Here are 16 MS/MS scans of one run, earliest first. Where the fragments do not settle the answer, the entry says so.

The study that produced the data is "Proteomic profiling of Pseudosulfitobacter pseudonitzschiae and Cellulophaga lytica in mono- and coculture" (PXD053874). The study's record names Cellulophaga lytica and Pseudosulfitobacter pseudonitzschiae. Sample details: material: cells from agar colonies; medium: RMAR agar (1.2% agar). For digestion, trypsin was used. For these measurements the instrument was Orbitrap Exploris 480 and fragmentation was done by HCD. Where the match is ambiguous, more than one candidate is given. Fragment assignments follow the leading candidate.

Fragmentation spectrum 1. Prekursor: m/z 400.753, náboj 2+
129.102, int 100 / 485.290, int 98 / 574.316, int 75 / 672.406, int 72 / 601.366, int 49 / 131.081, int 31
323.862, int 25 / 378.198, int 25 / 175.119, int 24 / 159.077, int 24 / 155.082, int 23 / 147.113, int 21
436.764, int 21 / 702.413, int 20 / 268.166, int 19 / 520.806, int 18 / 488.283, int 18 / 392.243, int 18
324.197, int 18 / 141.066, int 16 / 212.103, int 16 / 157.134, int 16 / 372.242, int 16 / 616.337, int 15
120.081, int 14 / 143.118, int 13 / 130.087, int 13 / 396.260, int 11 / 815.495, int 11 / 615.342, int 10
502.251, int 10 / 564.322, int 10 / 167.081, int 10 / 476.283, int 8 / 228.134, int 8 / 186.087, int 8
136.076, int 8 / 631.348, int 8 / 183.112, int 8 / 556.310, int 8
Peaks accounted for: 175.119 y1+ +R; 488.283 y4+ +EIA; 601.366 y5+ +I; 672.406 y6+ +A; 183.112 b2-NH3+; 392.243 prec-NH3++
Top hit: KAIEIAR
Probability correct: 90%
PTMs: none
Formula: C35H65N11O10
Matched intensity: 20%
Likely interfering peptide: ASAPGLKPVSGSK (3+, m/z 400.23): 147.113 y1+; 159.077 b2+; 378.198 y4+; 574.316 y6+; 702.413 y7+; 815.495 y8+

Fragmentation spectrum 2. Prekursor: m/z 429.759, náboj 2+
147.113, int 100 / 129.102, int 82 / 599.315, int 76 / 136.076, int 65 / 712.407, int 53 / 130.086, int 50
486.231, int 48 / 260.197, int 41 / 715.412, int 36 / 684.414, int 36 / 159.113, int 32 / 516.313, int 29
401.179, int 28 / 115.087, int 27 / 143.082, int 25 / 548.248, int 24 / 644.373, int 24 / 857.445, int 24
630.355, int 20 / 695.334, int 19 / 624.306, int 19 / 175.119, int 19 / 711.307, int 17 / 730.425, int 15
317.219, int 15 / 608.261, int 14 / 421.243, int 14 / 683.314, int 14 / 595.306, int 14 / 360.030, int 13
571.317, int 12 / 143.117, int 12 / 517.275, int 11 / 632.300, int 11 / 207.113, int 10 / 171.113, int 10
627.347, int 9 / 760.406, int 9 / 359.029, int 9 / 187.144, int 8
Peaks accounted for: 147.113 y1+ +K; 260.197 y2+ +L; 486.231 b4+; 599.315 b5+ +L; 129.102 y1-H2O+; 130.086 y1-NH3+; 571.317 a5+; 421.243 prec-NH3++
Top hit: RAEELLK
Probability correct: 65%

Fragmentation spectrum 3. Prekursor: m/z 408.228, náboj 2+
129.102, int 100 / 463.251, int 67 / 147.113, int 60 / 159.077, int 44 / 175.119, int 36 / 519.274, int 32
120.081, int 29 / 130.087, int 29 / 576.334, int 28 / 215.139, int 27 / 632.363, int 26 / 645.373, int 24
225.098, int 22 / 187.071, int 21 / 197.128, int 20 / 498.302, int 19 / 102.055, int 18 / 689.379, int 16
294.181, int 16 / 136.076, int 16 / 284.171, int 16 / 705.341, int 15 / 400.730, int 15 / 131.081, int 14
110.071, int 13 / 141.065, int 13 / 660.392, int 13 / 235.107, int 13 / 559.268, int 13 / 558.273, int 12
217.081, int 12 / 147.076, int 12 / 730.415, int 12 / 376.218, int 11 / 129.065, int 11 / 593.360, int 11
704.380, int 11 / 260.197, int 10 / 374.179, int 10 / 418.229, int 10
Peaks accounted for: no ion series assigned
Top hit: unknown

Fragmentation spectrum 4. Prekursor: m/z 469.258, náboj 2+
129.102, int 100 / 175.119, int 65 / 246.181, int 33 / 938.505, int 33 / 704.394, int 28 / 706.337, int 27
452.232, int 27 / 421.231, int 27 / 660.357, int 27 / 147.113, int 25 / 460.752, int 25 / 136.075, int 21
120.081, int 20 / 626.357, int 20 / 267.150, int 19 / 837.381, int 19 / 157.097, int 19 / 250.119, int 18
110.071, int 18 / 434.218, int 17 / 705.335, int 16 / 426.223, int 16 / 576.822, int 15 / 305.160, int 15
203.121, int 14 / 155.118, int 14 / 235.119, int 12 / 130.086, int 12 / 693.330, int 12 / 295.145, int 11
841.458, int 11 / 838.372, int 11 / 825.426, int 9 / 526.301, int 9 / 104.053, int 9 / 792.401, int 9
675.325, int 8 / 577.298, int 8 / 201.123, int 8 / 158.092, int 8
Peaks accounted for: no ion series assigned
Top hit: unidentified

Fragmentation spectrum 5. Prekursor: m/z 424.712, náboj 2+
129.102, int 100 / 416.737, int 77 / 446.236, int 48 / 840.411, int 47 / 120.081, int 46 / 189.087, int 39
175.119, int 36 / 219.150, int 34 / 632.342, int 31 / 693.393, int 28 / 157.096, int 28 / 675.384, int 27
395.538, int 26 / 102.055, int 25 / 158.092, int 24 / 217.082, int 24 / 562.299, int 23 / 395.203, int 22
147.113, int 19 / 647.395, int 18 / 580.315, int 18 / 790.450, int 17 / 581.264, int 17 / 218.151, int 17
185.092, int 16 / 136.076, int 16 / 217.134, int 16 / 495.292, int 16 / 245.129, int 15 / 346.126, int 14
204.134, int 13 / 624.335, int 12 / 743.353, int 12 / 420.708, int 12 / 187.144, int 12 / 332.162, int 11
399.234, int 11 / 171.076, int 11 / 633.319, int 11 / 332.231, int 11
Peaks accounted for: 147.113 y1+ +K; 218.151 y2+ +A; 632.342 y5+ +EWV; 217.082 b2+ +SE; 346.126 b3+ +E; 129.102 y1-H2O+; 189.087 a2+; 102.055 imm(E)
Top hit: SEEWVAK
Probability correct: 45%
Likely interfering peptide: SPFVSEEYKGK (3+, m/z 424.22): 185.092 b2+; 204.134 y2+; 332.162 b3+; 332.231 y3+; 495.292 y4+; 624.335 y5+; 840.411 y7+

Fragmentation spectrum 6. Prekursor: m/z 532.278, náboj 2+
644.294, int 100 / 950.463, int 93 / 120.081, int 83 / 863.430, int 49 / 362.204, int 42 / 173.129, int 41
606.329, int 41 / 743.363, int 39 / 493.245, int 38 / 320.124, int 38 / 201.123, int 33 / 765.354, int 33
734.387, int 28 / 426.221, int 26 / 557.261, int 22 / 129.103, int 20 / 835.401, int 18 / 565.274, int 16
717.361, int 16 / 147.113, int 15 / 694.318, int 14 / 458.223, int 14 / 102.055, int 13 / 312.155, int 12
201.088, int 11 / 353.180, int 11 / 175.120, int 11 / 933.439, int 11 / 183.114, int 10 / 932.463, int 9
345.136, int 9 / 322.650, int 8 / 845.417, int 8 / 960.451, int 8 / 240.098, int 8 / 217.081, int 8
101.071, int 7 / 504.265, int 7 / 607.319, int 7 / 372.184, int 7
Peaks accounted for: no ion series assigned
Top hit: no peptide assigned
A peptide near this m/z would explain some peaks: DGFVSMGHGR (2+, m/z 531.74): 175.120 y1+; 320.124 b3+; 426.221 y4+; 557.261 y5+; 644.294 y6+; 743.363 y7+

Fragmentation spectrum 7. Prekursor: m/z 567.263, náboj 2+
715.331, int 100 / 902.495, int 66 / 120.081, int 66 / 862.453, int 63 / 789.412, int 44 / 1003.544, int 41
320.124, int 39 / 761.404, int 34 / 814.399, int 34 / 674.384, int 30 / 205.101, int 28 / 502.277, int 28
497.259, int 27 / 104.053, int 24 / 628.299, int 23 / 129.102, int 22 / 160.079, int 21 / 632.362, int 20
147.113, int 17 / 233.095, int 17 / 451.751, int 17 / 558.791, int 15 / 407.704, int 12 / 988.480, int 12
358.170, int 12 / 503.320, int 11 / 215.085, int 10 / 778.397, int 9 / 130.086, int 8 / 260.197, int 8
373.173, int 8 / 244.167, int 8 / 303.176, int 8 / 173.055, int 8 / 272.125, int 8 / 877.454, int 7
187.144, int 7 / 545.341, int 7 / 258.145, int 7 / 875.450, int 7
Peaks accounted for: 147.113 y1+ +K; 715.331 y5+; 358.170 y5++; 272.125 b3+ +GVD; 130.086 y1-NH3+; 258.145 y2-H2O+; 129.102 a2+; 120.081 imm(F)
Top hit: GVDFEYFEK
Probability correct: 40%

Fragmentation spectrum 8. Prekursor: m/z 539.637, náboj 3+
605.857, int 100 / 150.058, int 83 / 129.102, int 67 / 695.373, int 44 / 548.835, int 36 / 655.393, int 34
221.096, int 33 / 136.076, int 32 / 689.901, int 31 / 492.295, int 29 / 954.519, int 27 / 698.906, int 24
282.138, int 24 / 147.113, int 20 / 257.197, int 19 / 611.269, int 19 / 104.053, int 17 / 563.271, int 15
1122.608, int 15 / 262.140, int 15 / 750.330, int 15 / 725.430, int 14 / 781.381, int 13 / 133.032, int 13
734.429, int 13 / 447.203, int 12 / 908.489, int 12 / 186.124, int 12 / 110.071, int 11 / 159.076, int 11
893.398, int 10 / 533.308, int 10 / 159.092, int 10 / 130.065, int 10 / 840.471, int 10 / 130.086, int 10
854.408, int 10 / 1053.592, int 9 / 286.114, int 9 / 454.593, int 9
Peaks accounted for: no ion series assigned
Top hit: unidentified

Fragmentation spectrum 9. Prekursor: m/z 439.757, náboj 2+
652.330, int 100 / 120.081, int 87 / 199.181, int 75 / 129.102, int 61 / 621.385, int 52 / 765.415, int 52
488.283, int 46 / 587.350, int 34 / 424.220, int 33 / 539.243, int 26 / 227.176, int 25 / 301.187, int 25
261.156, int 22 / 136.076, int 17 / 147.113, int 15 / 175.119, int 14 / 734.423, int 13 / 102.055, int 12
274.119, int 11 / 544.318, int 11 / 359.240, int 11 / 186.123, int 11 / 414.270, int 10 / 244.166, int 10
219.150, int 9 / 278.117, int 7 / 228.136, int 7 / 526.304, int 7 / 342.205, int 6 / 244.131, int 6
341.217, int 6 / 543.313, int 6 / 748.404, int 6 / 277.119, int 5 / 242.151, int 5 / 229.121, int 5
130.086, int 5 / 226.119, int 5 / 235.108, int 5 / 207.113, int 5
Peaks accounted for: 147.113 y1+ +K; 261.156 y2+ +N; 424.220 y3+ +Y; 539.243 y4+ +D; 652.330 y5+ +L; 765.415 y6+ +L; 227.176 b2+ +IL; 129.102 y1-H2O+; 130.086 y1-NH3+; 244.131 y2-NH3+; 199.181 a2+; 229.121 internal LD; 342.205 internal LLD; 136.076 imm(Y)
Top hit: ILLDYNK
Probability correct: 90%
PTMs: none
Formula: C41H67N9O12
Matched intensity: 52%
Likely interfering peptide: GSFVEIAR (2+, m/z 439.74): 175.119 y1+; 359.240 y3+; 488.283 y4+; 587.350 y5+; 734.423 y6+

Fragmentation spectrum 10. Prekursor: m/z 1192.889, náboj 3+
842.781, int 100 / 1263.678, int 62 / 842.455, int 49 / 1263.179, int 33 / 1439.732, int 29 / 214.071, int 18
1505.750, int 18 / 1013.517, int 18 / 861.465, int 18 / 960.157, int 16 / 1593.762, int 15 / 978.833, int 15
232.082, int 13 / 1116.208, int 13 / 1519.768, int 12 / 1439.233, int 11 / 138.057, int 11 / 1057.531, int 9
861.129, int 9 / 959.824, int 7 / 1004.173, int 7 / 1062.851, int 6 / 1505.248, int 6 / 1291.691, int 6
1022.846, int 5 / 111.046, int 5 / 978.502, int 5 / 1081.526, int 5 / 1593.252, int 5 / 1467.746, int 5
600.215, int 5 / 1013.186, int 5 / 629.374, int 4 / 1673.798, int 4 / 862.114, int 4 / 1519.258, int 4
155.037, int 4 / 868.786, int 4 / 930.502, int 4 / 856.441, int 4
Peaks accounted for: no ion series assigned
Top hit: no confident match

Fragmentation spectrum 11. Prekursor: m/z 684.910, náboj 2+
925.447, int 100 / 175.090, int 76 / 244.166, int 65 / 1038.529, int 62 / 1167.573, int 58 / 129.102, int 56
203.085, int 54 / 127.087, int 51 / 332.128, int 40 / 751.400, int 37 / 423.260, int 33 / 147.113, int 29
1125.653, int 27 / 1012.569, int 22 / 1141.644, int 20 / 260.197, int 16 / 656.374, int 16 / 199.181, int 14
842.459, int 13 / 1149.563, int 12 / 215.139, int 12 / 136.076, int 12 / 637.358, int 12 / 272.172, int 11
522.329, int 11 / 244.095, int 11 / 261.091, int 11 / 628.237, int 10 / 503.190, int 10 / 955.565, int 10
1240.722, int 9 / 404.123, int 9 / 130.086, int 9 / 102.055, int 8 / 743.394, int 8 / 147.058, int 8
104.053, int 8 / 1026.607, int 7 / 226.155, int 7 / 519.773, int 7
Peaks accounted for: 147.113 y1+ +K; 244.166 y2+ +P; 261.091 b2+ +(ac)-MS; 842.459 b7+; 1012.569 b9+ +LG; 1125.653 b10+ +L; 129.102 y1-H2O+; 130.086 y1-NH3+; 226.155 y2-H2O+; 104.053 imm(M)
Top hit: (ac)-MSLRVVNLGLPK
Probability correct: 80%

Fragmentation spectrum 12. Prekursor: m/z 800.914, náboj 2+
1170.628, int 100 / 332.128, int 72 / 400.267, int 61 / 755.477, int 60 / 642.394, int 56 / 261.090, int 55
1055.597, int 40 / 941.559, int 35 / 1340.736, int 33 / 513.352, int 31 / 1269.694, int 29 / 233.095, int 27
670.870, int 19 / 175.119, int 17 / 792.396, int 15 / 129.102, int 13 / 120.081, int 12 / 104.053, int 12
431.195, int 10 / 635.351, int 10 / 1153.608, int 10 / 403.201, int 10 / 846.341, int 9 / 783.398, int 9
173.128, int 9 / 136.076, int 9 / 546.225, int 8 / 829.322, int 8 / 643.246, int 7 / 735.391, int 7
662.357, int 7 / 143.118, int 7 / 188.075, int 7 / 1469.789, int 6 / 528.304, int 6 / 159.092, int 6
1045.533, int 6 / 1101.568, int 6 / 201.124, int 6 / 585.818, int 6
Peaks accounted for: no ion series assigned
Top hit: none found

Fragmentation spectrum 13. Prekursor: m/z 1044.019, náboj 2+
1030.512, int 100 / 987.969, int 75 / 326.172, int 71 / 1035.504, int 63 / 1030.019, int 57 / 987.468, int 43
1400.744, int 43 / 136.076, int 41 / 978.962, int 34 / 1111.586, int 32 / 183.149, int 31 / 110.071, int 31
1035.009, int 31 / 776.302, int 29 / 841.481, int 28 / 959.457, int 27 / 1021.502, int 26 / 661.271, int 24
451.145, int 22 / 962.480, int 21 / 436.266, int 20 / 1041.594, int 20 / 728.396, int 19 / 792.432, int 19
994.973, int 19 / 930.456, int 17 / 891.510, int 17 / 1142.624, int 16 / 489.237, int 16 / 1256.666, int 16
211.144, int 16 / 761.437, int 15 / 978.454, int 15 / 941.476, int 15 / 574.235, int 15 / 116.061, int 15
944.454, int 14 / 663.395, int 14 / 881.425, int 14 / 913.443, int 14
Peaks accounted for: no ion series assigned
Top hit: no peptide assigned
A peptide near this m/z would explain some peaks: ELSDELGSNTSILADLQGPK (2+, m/z 1044.03): 574.235 b5+; 728.396 y7+; 841.481 y8+; 1041.594 y10+; 1400.744 y14+

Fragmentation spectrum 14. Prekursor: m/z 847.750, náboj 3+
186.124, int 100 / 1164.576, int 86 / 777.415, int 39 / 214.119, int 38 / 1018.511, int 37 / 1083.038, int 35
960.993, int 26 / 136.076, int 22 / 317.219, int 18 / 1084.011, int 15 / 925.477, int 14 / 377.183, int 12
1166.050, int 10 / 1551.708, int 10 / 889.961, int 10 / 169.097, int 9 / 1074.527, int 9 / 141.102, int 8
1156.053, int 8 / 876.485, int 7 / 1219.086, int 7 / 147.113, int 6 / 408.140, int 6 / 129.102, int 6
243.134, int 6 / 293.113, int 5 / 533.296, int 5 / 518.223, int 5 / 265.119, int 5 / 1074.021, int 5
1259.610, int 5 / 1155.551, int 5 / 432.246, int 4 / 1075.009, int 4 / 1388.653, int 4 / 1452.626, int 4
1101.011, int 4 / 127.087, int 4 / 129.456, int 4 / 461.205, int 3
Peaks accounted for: no ion series assigned
Top hit: no reliable match

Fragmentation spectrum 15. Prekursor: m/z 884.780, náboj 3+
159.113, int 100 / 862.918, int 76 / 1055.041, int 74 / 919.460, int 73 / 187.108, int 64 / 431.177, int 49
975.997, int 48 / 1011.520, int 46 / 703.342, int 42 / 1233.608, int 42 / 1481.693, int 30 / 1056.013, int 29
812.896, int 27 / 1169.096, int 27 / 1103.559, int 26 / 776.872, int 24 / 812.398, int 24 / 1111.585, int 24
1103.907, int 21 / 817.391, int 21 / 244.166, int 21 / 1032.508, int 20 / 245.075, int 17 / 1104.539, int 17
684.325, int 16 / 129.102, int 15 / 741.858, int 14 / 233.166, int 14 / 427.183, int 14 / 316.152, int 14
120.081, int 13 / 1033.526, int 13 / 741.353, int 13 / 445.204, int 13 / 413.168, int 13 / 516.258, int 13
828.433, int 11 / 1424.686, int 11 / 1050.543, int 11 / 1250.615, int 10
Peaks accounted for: no ion series assigned
Top hit: unidentified

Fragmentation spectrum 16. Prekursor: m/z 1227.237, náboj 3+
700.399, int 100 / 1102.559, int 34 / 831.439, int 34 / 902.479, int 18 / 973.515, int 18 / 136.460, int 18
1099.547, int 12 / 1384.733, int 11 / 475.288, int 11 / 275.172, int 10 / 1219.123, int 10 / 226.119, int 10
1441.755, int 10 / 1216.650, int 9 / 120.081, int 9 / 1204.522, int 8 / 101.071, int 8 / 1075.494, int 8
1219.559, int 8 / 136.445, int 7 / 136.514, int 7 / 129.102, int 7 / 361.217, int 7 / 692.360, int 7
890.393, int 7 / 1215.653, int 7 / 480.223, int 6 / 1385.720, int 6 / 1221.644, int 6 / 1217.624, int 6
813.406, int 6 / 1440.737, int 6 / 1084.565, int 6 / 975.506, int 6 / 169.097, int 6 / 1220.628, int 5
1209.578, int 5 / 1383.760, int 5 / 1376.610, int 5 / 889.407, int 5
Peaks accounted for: no ion series assigned
Top hit: no reliable match